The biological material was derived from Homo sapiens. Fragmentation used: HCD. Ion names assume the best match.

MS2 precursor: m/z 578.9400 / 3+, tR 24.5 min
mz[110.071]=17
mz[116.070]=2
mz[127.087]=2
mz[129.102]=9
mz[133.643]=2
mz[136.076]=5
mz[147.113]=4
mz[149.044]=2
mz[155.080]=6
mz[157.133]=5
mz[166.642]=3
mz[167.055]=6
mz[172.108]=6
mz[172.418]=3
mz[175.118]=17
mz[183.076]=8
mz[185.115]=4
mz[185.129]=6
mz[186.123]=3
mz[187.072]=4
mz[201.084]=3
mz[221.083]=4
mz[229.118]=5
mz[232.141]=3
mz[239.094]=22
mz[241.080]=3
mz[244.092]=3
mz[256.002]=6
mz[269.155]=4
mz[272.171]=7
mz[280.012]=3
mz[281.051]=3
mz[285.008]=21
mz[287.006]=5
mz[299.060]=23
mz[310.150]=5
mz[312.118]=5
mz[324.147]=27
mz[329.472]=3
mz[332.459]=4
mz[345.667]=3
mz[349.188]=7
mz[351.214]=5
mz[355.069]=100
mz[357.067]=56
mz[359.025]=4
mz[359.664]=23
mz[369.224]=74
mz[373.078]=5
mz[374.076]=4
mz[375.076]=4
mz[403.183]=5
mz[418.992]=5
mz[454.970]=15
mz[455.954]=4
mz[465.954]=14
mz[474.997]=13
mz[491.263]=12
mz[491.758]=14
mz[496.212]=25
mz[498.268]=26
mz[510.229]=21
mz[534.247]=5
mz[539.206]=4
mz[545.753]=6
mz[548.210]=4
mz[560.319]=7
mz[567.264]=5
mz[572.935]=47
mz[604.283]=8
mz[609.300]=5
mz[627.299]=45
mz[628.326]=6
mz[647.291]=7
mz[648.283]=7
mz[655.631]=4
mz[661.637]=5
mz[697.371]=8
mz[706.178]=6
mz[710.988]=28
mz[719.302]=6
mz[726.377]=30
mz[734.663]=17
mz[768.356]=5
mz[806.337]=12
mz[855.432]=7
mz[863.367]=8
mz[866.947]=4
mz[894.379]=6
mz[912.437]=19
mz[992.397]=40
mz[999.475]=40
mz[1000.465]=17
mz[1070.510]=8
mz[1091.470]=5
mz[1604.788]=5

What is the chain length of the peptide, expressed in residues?
It has 16 residues.

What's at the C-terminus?
R (arginine).

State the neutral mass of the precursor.
It comes to 1733.798 Da, via (m/z − 1.00728) × 3.

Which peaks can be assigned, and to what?
immonium H (110.071); a2 (172.108); y1 (175.118); b2-NH3 (183.076); y3²⁺ (185.115); GE internal (187.072); EV internal (229.118); y2 (272.171); b3-NH3 (312.118); b6-H2O²⁺ (324.147); y3-H2O (351.214); b7-H2O²⁺ (359.664); y3 (369.224); b8-H2O²⁺ (403.183); b10-H2O²⁺ (496.212); y4 (498.268); b5-H2O (510.229); b11-H2O²⁺ (545.753); parent-H2O³⁺ (572.935); y11²⁺ (604.283); y5-H2O (609.300); y5 (627.299); b6-H2O (647.291); b6-NH3 (648.283); b7-NH3 (719.302); y6 (726.377); y14²⁺ (768.356); b8-NH3 (806.337); y7 (855.432); b9-NH3 (863.367); y8 (912.437); b10-NH3 (992.397); y9 (999.475); y10 (1070.510); b11-NH3 (1091.470)

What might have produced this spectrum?
QAEAQHASGEVEEPPR (confident)

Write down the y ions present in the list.
y1, y2, y3, y4, y5, y6, y7, y8, y9, y10, y11 and y14.

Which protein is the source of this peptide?
DNA-directed RNA polymerase II subunit RPB2 (POLR2B, P30876), residues 68 to 83.

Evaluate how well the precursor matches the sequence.
The error is +0.7 ppm, given a calculated m/z of 578.9396.